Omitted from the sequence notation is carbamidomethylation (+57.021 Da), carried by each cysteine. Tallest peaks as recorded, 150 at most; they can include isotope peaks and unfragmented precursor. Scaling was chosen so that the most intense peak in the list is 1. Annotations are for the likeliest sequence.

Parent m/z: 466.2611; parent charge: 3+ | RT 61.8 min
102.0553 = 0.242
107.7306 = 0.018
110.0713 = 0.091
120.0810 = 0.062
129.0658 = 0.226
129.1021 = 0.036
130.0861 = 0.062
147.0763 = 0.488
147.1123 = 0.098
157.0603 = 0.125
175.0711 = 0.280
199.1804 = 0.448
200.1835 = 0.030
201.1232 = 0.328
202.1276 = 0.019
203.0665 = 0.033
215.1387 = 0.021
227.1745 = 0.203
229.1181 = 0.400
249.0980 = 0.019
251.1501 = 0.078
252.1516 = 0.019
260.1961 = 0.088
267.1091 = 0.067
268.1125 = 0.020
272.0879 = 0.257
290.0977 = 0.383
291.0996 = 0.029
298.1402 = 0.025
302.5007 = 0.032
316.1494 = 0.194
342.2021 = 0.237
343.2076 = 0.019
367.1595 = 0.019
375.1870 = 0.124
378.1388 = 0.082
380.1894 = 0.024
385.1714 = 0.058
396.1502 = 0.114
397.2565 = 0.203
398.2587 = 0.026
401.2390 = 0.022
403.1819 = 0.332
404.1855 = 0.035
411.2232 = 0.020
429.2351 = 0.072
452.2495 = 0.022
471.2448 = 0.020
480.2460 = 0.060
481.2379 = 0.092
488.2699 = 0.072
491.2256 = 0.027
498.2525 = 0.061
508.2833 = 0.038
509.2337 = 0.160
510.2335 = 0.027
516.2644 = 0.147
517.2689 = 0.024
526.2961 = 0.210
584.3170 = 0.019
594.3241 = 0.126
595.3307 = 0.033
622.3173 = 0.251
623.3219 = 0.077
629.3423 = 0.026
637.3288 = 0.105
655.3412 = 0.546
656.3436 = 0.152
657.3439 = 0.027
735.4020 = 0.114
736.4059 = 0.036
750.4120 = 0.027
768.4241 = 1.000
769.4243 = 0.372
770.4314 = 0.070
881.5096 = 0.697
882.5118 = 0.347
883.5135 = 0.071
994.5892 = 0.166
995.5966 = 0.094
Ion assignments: 147.1123 is y1 +K | 584.3170 is y5 | 655.3412 is y6 +A | 768.4241 is y7 +L | 629.3423 is b5 | 129.1021 is y1-H2O | 130.0861 is y1-NH3 | 637.3288 is y6-H2O | 750.4120 is y7-H2O | 110.0713 is imm H | 656.3436 is y6 isotope | 657.3439 is y6 2nd isotope | 769.4243 is y7 isotope | 770.4314 is y7 2nd isotope
Candidate: TKVNWLAHNVSK
Conf.: 90%
Chemical formula: C63H101N19O17; Theoretical neutral mass: 1395.7623 Da; Intensity explained: 24%; Bond coverage: 4 of 11; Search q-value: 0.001; Taxon: Homo sapiens; Residues whose order the peaks leave open: T1-W5, H8-S11

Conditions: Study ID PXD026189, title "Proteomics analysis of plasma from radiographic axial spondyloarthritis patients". The sample is from Homo sapiens. The sample: material: depleted plasma; time: baseline; treatment: none (pre-treatment); clinical group: axial spondyloarthritis, non-responder. Digestion was done with trypsin. Spectrometer: Q Exactive HF.